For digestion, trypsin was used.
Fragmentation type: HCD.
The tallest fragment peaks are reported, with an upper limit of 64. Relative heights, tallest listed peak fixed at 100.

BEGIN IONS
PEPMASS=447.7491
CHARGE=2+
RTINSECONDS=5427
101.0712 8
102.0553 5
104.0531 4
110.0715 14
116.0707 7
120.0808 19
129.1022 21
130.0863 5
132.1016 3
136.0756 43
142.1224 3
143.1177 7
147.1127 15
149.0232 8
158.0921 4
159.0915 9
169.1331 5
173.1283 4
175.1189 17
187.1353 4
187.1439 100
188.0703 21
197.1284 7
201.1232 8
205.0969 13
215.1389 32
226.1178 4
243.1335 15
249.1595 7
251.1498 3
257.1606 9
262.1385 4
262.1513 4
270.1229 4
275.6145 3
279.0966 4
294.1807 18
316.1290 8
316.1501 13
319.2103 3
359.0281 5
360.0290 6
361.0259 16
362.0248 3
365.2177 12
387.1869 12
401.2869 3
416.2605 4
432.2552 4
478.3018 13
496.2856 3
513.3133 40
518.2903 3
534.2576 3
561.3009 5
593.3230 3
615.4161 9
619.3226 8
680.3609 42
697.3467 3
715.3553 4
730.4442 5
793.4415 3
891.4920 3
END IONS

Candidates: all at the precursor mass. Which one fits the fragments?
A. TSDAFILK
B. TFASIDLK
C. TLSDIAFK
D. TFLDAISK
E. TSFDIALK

Option C.

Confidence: 99%
Fragment ions:
187.14 a_2
680.36 y_6
215.14 b_2
129.10 y_1-H2O
120.08 F immonium
294.18 y_2
147.11 y_1
478.30 y_4
316.15 int LSD
387.19 int SDIA
365.22 y_3
197.13 b_2-H2O
130.09 y_1-NH3
793.44 y_7
593.32 y_5